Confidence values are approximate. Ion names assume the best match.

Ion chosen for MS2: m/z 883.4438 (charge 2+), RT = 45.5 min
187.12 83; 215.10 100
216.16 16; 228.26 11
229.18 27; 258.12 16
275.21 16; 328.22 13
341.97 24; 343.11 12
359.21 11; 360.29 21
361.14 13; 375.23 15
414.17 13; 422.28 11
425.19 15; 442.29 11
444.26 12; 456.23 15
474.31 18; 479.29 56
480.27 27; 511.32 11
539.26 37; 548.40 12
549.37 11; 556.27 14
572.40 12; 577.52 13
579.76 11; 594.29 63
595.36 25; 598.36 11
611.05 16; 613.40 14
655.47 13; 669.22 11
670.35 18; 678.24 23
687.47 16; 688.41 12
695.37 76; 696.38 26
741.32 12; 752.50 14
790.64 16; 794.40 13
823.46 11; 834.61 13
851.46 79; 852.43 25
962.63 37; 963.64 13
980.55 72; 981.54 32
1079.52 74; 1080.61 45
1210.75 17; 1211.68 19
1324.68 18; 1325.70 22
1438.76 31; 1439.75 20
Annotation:
* 187.12 = a2
* 215.10 = b2
* 258.12 = y2-NH3
* 275.21 = y2
* 328.22 = b3
* 422.28 = y3
* 425.19 = b4-NH3
* 442.29 = b4
* 479.29 = y4
* 539.26 = b5-NH3
* 556.27 = b5
* 594.29 = y5
* 595.36 = y5 isotope
* 670.35 = b6-NH3
* 678.24 = y6-NH3
* 687.47 = b6
* 695.37 = y6
* 696.38 = y6 isotope
* 794.40 = y7
* 851.46 = y8
* 852.43 = y8 isotope
* 980.55 = y9
* 981.54 = y9 isotope
* 1079.52 = y10
* 1080.61 = y10 isotope
* 1324.68 = y12
* 1438.76 = y13
* 1439.75 = y13 isotope
Best hit: TLINNMVEGVTN[Deamidated]GFQK, strong, 95%
Modified residues: deamidation on N12; Monoisotopic mass: 1764.8716 Da; Precursor mass error: +0.8 ppm; Species: Ruminiclostridium cellulolyticum; Measured neutral mass: 1764.873 Da

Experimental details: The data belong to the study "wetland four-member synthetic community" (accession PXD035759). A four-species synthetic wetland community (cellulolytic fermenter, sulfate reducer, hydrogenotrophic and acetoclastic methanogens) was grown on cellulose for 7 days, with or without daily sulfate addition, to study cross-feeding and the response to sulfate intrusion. Experimental condition: organism: Ruminiclostridium cellulolyticum + Desulfovibrio vulgaris + Methanospirillum hungatei + Methanosaeta concilii; strain: H10 + Hildenborough + JF-1 + GP6; material: cells (quad-culture cell pellet); medium: modified VM medium with 10 g/L cellulose. Digested with trypsin. Peptides were fragmented with HCD and the spectra were recorded on LTQ Orbitrap Elite. MS2 resolution: low (0.5 m/z tolerance).